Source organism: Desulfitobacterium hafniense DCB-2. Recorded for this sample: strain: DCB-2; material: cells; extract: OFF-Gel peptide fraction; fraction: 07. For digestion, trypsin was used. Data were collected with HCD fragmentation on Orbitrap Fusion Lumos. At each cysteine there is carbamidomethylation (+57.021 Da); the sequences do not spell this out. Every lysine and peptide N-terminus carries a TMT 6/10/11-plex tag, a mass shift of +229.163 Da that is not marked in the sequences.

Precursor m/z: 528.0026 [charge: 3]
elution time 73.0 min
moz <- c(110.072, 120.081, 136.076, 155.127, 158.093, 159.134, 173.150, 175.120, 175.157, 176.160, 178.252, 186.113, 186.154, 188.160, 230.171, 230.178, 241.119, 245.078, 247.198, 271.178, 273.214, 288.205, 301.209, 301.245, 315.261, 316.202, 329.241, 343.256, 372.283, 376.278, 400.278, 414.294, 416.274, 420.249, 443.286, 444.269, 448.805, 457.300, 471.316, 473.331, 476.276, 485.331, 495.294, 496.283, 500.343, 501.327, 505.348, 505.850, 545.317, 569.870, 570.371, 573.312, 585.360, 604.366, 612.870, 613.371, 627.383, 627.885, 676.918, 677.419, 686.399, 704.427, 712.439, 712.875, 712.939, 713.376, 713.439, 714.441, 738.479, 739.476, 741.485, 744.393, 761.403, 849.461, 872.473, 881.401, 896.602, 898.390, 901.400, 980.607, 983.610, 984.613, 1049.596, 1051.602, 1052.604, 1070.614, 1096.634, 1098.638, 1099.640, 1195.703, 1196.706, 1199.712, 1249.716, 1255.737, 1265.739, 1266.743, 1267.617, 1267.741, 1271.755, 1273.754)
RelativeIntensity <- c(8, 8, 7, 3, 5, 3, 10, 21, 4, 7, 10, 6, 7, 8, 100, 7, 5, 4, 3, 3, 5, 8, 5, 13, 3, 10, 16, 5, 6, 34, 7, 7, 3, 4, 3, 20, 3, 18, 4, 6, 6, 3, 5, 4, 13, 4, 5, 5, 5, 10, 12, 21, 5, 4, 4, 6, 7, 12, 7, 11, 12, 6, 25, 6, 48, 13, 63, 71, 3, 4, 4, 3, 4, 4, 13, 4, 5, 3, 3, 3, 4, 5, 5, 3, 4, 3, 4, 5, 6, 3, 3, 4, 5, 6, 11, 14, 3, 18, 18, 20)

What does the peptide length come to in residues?
7 amino acid residues.

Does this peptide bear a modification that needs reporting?
None to report.

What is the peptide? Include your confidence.
VDEIYKK
Posterior probability: 99%

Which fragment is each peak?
[(376.28, "y1+ +K"), (896.60, "y3+ +YK"), (448.81, "y3++"), (505.35, "y4++ +I"), (569.87, "y5++ +E"), (627.38, "y6++ +D"), (329.24, "b1+ +V"), (444.27, "b2+ +D"), (573.31, "b3+ +E"), (686.40, "b4+ +I"), (849.46, "b5+ +Y"), (301.25, "a1+"), (416.27, "a2+"), (545.32, "a3+"), (136.08, "immonium Y"), (230.17, "intact tag"), (505.85, "y4++ iso1"), (570.37, "y5++ iso1")]

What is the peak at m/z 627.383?
For m/z 627.383, the assignment is y6++: the last 6 residues (DEIYKK), charge 2+.